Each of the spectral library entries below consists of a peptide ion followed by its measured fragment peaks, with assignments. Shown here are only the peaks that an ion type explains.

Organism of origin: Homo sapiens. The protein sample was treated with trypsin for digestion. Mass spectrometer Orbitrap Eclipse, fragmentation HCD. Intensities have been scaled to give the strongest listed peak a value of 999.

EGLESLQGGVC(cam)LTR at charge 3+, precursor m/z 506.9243
175.118 [137] y1
243.133 [123] LE internal
276.168 [160] y2
389.252 [247] y3
411.191 [168] b4-18
498.222 [164] b5-18
516.232 [179] b5
549.284 [834] y4
648.355 [130] y5
705.375 [176] y6
762.394 [999] y7
Confidence: 0.99